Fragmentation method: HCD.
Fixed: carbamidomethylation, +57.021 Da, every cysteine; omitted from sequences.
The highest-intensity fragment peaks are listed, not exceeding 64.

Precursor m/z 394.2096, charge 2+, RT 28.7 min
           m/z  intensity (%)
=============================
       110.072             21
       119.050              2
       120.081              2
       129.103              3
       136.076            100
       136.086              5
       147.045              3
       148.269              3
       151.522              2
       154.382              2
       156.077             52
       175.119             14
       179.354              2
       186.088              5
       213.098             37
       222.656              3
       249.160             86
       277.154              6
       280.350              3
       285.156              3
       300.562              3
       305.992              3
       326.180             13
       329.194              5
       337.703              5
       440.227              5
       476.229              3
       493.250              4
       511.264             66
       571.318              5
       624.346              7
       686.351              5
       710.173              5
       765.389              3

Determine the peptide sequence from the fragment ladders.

For precursor m/z 394.2096 and charge 2+: neutral mass 786.405 Da.

y ladder as read from the C-terminus, with water plus a proton (19.018) as the base:
y1 156.077: +137.059 = H
y2 213.098: +57.021 = G
y3 326.180: +113.082 = L/I
y4 440.227: +114.047 = N
y5 511.264: +71.037 = A
y6 624.346: +113.082 = L/I
Delta (MH+ - last y): 163.07 = Y

The peptide that matches is YIANLGH, with a calculated mass of 786.402 Da. Note that the steps do not separate L from I.

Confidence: 99%
Marked peaks: y1+ at 156.077, y2+ at 213.098, y3+ at 326.180, y4+ at 440.227, y5+ at 511.264, y6+ at 624.346, b2+ at 277.154, a2+ at 249.160, internal AN at 186.088, internal NLG at 285.156, H immonium at 110.072, Y immonium at 136.076